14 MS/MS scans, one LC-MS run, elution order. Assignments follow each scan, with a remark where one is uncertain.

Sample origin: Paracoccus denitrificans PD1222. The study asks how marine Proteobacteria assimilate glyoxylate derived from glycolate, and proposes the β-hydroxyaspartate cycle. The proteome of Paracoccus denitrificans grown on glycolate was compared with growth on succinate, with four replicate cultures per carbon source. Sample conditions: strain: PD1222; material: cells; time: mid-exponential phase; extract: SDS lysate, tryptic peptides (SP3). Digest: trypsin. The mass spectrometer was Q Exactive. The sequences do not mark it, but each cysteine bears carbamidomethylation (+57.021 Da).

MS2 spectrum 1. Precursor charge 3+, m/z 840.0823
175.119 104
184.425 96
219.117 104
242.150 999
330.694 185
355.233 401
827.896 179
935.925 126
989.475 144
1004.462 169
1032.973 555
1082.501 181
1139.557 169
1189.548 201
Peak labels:
175.119	y1 +R
330.694	y5 2+
827.896	y15 2+
935.925	y17 2+ +TD
1004.462	y18 2+ +H
1032.973	y19 2+ +G
1082.501	y20 2+ +V
242.150	b2 +IQ
355.233	b3 +I
Candidates:
1) IQIVGHTDSTGSAAYNQDLSERR (0.90)
Calculated mass: 2517.2208 Da
Source protein: OmpA/MotB domain protein (Pden_2875, A1B615)
Organism: Paracoccus denitrificans
Precursor neutral mass: 2517.225 Da

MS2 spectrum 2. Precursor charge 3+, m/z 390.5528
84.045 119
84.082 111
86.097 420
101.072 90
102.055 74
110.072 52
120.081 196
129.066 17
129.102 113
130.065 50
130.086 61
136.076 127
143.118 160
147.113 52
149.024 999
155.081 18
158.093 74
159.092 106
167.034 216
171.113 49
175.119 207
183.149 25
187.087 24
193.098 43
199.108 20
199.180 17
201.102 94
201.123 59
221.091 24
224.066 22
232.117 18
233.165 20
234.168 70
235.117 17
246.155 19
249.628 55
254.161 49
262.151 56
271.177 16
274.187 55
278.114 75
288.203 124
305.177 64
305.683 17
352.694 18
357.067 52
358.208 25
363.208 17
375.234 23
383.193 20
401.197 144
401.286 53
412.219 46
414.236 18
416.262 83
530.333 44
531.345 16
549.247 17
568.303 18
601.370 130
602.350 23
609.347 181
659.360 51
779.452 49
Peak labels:
175.119	y1 +R
288.203	y2 +L
401.286	y3 +I
530.333	y4 +E
601.370	y5 +A
254.161	b2 +RP
401.197	b3 +M(+15.99)
201.102	b3 2+
249.628	b4 2+ +P
158.093	y1-NH3
271.177	y2-NH3
84.045	imm E-H2O
86.097	imm L/I
102.055	imm E
Candidates:
1) RPM(+15.99)PAAEILR (0.99)
Calculated mass: 1168.6387 Da
Source protein: Methionyl-tRNA formyltransferase (fmt, A1AZR0)
Organism: Paracoccus denitrificans
Precursor neutral mass: 1168.637 Da

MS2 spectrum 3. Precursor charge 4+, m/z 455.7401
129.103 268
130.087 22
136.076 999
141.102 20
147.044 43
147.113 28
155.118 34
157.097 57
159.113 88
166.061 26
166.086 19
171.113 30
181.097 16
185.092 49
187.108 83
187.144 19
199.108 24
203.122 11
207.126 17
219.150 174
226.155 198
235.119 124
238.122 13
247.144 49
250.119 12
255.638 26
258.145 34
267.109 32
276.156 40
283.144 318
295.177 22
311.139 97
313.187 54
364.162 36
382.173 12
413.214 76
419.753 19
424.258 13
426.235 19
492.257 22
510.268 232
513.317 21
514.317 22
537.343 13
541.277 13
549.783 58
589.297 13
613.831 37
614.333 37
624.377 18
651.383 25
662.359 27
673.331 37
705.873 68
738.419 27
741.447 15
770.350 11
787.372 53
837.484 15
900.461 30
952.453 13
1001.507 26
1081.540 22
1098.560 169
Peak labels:
147.113	y1 +K
276.156	y2 +E
413.214	y3 +H
510.268	y4 +P
255.638	y4 2+
673.331	y5 +Y
787.372	y6 +N
900.461	y7 +L
1001.507	y8 +T
1098.560	y9 +P
549.783	y9 2+
613.831	y10 2+ +K
662.359	y11 2+ +P
705.873	y12 2+ +S
311.139	b2 +YF
129.103	y1-H2O
130.087	y1-NH3
258.145	y2-H2O
492.257	y4-H2O
770.350	y6-NH3
1081.540	y9-NH3
283.144	a2
157.097	int SP-CO
159.113	int VS-CO
171.113	int PT-CO
181.097	int PT-H2O
185.092	int SP
187.108	int VS
199.108	int PT
207.126	int PH-CO
219.150	int FV-CO
226.155	int PK
235.119	int PH
247.144	int FV
267.109	int HE
295.177	int SPK-H2O
313.187	int SPK
364.162	int PHE
424.258	int PKPT
426.235	int PTLN
537.343	int PKPTL
589.297	int PTLNY
651.383	int PKPTLN
136.076	imm Y
614.333	y10 2+ M+1
Candidates:
1) YFVSPKPTLNYPHEK (0.99)
Calculated mass: 1818.9305 Da
Source protein: NADH-quinone oxidoreductase subunit I (nuoI, A1B486)
Organism: Paracoccus denitrificans
Precursor neutral mass: 1818.931 Da

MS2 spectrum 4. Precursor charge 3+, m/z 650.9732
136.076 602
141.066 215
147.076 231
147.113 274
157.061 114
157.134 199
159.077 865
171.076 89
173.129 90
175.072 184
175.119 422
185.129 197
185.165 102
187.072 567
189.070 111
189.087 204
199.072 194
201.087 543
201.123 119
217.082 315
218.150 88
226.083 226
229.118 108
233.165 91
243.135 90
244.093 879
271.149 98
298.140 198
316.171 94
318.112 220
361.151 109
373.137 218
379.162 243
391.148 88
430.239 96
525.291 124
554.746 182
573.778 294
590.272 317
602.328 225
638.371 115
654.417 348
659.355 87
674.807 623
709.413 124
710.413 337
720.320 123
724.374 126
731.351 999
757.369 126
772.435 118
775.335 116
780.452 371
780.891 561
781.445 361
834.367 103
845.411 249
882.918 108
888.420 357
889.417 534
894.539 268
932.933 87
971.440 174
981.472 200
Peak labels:
175.119	y1 +R
430.239	y4 +GTP
590.272	y5 +C
573.778	y9 2+
674.807	y11 2+ +SD
731.351	y12 2+ +I
780.891	y13 2+ +V
845.411	y14 2+ +E
175.072	b2 +SS
391.148	b4 +SE
157.061	b2-H2O
244.093	b3-H2O
373.137	b4-H2O
147.076	a2
Candidates:
1) SSSEVISDRDWVCGTPR (0.99)
Calculated mass: 1949.8901 Da
Source protein: Periplasmic binding protein (Pden_1367, A1B1S4)
Organism: Paracoccus denitrificans
Precursor neutral mass: 1949.898 Da

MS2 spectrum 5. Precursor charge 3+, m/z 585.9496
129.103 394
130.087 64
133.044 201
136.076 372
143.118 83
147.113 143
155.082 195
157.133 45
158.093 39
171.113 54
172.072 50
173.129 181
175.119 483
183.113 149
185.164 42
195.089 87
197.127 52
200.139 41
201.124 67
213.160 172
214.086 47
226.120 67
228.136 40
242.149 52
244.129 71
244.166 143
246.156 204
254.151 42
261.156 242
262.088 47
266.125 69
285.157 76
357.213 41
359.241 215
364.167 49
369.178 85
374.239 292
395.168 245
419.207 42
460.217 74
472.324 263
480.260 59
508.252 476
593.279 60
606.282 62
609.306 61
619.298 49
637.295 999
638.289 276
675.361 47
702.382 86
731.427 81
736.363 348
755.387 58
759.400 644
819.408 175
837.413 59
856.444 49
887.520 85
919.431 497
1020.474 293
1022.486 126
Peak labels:
175.119	y1 +R
246.156	y2 +A
359.241	y3 +L
472.324	y4 +L
702.382	y6 +DD
759.400	y7 +G
919.431	y8 +C
460.217	y8 2+
1020.474	y9 +T
195.089	b2 +HG
266.125	b3 +A
395.168	b4 +E
508.252	b5 +I
637.295	b6 +E
736.363	b7 +V
837.413	b8 +T
419.207	b8 2+
158.093	y1-NH3
819.408	b8-H2O
480.260	a5
173.129	int VT-CO
183.113	int VT-H2O
201.124	int VT
262.088	int TC
133.044	imm C(cam)
Candidates:
1) HGAEIEVTCGDDLLAR (0.99)
Calculated mass: 1754.8257 Da
Source protein: Leucyl aminopeptidase (Pden_2707, A1B5J7)
Organism: Paracoccus denitrificans
Precursor neutral mass: 1754.827 Da

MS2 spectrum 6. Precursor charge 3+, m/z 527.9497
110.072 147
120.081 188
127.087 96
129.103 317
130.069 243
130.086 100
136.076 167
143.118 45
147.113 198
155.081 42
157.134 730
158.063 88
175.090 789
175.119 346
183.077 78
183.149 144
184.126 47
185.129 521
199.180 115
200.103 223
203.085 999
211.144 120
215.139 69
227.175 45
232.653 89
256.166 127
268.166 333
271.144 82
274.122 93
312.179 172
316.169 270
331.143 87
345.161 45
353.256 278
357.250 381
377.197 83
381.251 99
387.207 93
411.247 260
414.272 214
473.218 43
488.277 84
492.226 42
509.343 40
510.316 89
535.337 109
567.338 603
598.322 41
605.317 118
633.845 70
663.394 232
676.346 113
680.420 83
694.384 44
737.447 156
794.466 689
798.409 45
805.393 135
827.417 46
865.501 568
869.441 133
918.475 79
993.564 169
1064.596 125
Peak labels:
175.119	y1 +R
312.179	y2 +H
411.247	y3 +V
510.316	y4 +V
567.338	y5 +G
680.420	y6 +I
737.447	y7 +G
794.466	y8 +G
865.501	y9 +A
993.564	y10 +Q
1064.596	y11 +A
598.322	y12 2+ +M
633.845	y13 2+ +A
203.085	b2 +MA
316.169	b3 +I
387.207	b4 +A
663.394	y6-NH3
175.090	a2
157.134	int AI-CO
185.129	int AI
200.103	int AQ
256.166	int AIA
274.122	int AMA
331.143	int MAQ
110.072	imm H
Candidates:
1) MAIAMAQAGGIGVVHR (0.99)
Calculated mass: 1580.8279 Da
Source protein: Inosine-5'-monophosphate dehydrogenase (guaB, A1AZL0)
Organism: Paracoccus denitrificans
Precursor neutral mass: 1580.827 Da

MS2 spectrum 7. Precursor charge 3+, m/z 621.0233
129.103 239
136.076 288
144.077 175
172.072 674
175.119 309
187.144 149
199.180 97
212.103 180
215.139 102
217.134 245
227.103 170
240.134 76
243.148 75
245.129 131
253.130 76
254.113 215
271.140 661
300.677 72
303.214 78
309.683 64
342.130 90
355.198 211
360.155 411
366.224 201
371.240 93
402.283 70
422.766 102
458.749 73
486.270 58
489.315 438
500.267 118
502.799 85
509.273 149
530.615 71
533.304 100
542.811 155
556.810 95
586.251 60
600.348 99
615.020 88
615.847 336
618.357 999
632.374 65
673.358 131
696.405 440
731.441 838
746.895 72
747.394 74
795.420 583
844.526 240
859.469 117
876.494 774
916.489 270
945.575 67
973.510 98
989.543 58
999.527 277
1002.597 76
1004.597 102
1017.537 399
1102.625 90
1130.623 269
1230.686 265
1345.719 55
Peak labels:
175.119	y1 +R
303.214	y2 +K
402.283	y3 +V
489.315	y4 +S
618.357	y5 +E
309.683	y5 2+
731.441	y6 +I
366.224	y6 2+
844.526	y7 +L
422.766	y7 2+
945.575	y8 +T
1002.597	y9 +G
215.139	b2 +TL
371.240	b3 +R
696.405	b6 +PID
859.469	b7 +Y
916.489	b8 +G
458.749	b8 2+
1017.537	b9 +T
509.273	b9 2+
1130.623	b10 +L
600.348	y5-H2O
300.677	y5-H2O 2+
999.527	b9-H2O
500.267	b9-H2O 2+
556.810	b10-H2O 2+
187.144	a2
989.543	a9
1102.625	a10
615.020	prec-H2O 3+
136.076	imm Y
Candidates:
1) TLRPIDYGTLIESVKR (0.99)
Calculated mass: 1860.0469 Da
Source protein: Pyruvate dehydrogenase E1 component subunit beta (Pden_3891, A1B8W3)
Organism: Paracoccus denitrificans
Precursor neutral mass: 1860.048 Da
Likely also present: NGVPFDPEKPFVTSGIR (3+), giving b2 172.072, b3 271.140, y5 533.304, y6 632.374, y8 876.494, y9 1004.597, y11 1230.686, y12 1345.719

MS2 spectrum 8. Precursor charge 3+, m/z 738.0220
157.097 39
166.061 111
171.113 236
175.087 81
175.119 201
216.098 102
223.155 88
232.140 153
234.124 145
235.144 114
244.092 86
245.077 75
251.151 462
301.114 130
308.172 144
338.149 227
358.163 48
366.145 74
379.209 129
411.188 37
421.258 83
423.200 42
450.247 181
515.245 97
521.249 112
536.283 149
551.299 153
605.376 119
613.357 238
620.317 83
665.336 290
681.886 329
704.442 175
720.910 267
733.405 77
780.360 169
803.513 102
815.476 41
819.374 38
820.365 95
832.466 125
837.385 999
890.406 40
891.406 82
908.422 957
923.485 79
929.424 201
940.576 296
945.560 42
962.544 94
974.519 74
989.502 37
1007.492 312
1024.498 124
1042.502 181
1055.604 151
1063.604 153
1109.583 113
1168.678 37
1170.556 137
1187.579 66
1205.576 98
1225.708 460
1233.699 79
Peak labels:
175.119	y1 +R
232.140	y2 +G
379.209	y3 +F
450.247	y4 +A
551.299	y5 +T
665.336	y6 +N
780.360	y7 +D
837.385	y8 +G
908.422	y9 +A
1007.492	y10 +V
1170.556	y11 +Y
171.113	b2 +GL
515.245	b5 +SQE
929.424	b9
1042.502	b10 +L
1205.576	b11 +Y
819.374	y8-H2O
820.365	y8-NH3
890.406	y9-H2O
891.406	y9-NH3
1024.498	b10-H2O
216.098	int SQ
244.092	int AGD
245.077	int ED
358.163	int IED
Candidates:
1) GLSQEGIEDLYVAGDNTAFGR (0.99)
Calculated mass: 2211.0444 Da
Source protein: Monosaccharide ABC transporter substrate-binding protein, CUT2 family (Pden_4771, A1BBD8)
Organism: Paracoccus denitrificans
Precursor neutral mass: 2211.044 Da
Likely also present: LHGLDHVVGLFLR (2+), giving b2 251.151, b3 308.172, b4 421.258, b5 536.283, y5 605.376, y6 704.442, y7 803.513, y8 940.576, y9 1055.604, y10 1168.678, y11 1225.708

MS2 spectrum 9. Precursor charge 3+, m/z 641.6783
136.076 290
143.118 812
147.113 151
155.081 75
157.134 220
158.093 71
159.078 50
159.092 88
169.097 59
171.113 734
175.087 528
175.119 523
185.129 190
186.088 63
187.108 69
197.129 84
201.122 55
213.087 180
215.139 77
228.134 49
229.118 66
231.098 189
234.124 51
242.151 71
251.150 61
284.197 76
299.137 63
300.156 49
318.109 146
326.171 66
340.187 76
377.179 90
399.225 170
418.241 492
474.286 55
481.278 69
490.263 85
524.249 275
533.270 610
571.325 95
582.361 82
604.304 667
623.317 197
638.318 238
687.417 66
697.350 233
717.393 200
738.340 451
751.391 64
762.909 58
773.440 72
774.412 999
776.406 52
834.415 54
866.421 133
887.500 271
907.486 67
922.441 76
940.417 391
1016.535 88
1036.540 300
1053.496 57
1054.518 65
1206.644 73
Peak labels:
175.119	y1 +R
418.241	y4 +ATA
533.270	y5 +D
604.304	y6 +A
717.393	y7 +L
774.412	y8 +G
887.500	y9 +L
1016.535	y10 +E
762.909	y16 2+
171.113	b2 +AV
284.197	b3 +L
399.225	b4 +D
697.350	b8
907.486	b10 +PL
1036.540	b11 +E
1206.644	b13 +LG
158.093	y1-NH3
776.406	b9-H2O
143.118	a2
155.081	int PG
157.134	int LA-CO
185.129	int LA
201.122	int LD-CO
213.087	int DP
229.118	int LD
242.151	int GLA
299.137	int PGSG
300.156	int ELG
326.171	int LDP
340.187	int PLE
Candidates:
1) AVLDPGSGPLELGLADATAR (0.99)
Calculated mass: 1922.0109 Da
Source protein: DUF2125 domain-containing protein (Pden_1407, A1B1W4)
Organism: Paracoccus denitrificans
Precursor neutral mass: 1922.013 Da

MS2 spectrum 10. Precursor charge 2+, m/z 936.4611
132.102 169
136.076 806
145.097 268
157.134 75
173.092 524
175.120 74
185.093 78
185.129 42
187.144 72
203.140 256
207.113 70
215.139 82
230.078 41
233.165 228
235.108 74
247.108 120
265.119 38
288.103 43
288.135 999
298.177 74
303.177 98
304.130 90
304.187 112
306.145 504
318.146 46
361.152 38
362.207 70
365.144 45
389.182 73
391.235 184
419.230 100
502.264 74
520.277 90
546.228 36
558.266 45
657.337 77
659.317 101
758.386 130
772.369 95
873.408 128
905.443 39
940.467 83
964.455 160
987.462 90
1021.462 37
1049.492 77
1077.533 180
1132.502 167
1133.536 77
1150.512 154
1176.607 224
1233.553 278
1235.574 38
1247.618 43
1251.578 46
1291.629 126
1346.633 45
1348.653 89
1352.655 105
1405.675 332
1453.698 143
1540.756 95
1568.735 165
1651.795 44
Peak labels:
132.102	y1 +L
203.140	y2 +A
304.187	y3 +T
1352.655	y13
1453.698	y14 +T
306.145	b3 +ASF
419.230	b4 +I
520.277	b5 +T
964.455	b9
1077.533	b10 +L
1176.607	b11 +V
1291.629	b12 +D
1348.653	b13 +G
1405.675	b14 +G
1568.735	b15 +Y
185.129	y2-H2O
288.135	b3-H2O
502.264	b5-H2O
391.235	a4
145.097	int TA-CO
173.092	int TA
187.144	int IT-CO
207.113	int SF-CO
215.139	int IT
230.078	int DGG
235.108	int SF
247.108	int YT-H2O
265.119	int YT
362.207	int FIT
136.076	imm Y
Candidates:
1) ASFITGSYHLVDGGYTAL (0.99)
Calculated mass: 1870.9101 Da
Source protein: Short-chain dehydrogenase/reductase SDR (Pden_2377, A1B4M3)
Organism: Paracoccus denitrificans
Precursor neutral mass: 1870.908 Da

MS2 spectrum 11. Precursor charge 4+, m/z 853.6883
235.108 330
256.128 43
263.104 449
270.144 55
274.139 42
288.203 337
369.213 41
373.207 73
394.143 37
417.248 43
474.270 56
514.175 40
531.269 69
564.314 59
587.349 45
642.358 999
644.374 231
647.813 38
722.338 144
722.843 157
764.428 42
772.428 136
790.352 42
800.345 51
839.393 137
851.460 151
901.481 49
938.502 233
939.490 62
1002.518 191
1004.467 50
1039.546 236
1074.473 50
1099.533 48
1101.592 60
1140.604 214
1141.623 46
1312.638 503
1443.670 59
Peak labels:
288.203	y2 +LR
474.270	y4 +AD
587.349	y5 +L
644.374	y6 +G
772.428	y7 +Q
901.481	y8 +E
1002.518	y9 +T
1101.592	y10 +V
1099.533	b20 2+
270.144	b3-H2O
369.213	b4-H2O
256.128	int SSV-H2O
274.139	int SSV
373.207	int SSVV
Candidates:
1) ISSVVPMVSHVDHTEHDVDILVTEQGLADLR (0.90)
Calculated mass: 3410.7140 Da
Source protein: Acetyl-CoA hydrolase (Pden_4309, A1BA29)
Organism: Paracoccus denitrificans
Precursor neutral mass: 3410.724 Da
Likely also present: DFMDGTTSSSLFELR (2+), giving b2 263.104, b3 394.143, y3 417.248, y4 564.314, y6 764.428, y7 851.460, y8 938.502, y9 1039.546, y12 1312.638

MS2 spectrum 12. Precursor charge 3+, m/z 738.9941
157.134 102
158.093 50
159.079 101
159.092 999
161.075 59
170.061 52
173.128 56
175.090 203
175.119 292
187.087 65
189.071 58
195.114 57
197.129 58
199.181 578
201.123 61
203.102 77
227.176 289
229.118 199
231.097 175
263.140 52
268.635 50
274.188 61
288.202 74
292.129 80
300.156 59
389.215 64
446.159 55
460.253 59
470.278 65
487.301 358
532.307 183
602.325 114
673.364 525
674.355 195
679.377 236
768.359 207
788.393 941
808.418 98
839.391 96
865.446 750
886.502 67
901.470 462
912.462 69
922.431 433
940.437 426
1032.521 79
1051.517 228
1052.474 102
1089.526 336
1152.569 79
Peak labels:
175.119	y1 +R
288.202	y2 +L
487.301	y4 +QA
602.325	y5 +D
673.364	y6 +A
788.393	y7 +D
901.470	y8 +L
1032.521	y9 +M
1089.526	y10 +G
158.093	y1-NH3
470.278	y4-NH3
839.391	y15-H2O 2+
175.090	a2
300.156	int LDA
Candidates:
1) AMGMETCMTLGMLDADQALR (0.90)
Calculated mass: 2213.9611 Da
Source protein: Biotin synthase 2 (bioB2, A1B656)
Organism: Paracoccus denitrificans
Precursor neutral mass: 2213.960 Da
Likely also present: LLPPPPYTDATWGEFTNAVK (3+), giving b2 227.176, y5 532.307, y6 679.377, y7 808.418, y8 865.446, y9 1051.517, y10 1152.569

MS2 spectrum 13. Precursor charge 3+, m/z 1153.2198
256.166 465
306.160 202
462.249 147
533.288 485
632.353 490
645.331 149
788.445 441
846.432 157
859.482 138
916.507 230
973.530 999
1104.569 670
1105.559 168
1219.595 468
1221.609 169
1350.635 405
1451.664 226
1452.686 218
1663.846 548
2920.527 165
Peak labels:
306.160	y2 +MR
462.249	y4 +GV
533.288	y5 +A
632.353	y6 +V
788.445	y8 +GV
859.482	y9 +A
916.507	y10 +G
973.530	y11 +G
1104.569	y12 +M
1219.595	y13 +D
1350.635	y14 +M
256.166	b3 +GVV
846.432	b9
Candidates:
1) GVVFDTGGISIKPAAGM(+15.99)EEMTMDMGGAGVVAGVMR (0.50)
2) GVVFDTGGISIKPSAGMEEMTMDMGGAGVVAGVMR (0.40)
Another sequence also explains some of the peaks.
Precursor neutral mass: 3456.638 Da

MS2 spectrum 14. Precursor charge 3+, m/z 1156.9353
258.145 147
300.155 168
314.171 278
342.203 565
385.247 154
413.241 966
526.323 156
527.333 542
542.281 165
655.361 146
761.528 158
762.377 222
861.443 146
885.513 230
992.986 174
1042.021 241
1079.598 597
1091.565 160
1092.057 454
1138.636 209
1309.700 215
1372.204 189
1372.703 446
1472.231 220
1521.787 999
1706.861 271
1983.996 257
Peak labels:
527.333	y5
885.513	y9
1079.598	y11 +GH
1309.700	y13 +MV
1521.787	y15 +PD
1706.861	y17 +AN
1983.996	y19 +NY
1042.021	y20 2+ +V
1091.565	y21 2+ +V
1372.204	y26 2+
1472.231	y28 2+ +EA
342.203	b3 +LVE
413.241	b4 +A
526.323	b5 +I
655.361	b6 +E
385.247	a4
258.145	int GSL
300.155	int VEA
314.171	int EAI
1372.703	y26 2+ M+1
Candidates:
1) LVEAIEAGYDLIVVNYANPDMVGHTGSLPAAIR (0.90)
Calculated mass: 3467.7759 Da
Source protein: 2,3-bisphosphoglycerate-independent phosphoglycerate mutase (gpmI, A1B4Z9)
Organism: Paracoccus denitrificans
Precursor neutral mass: 3467.784 Da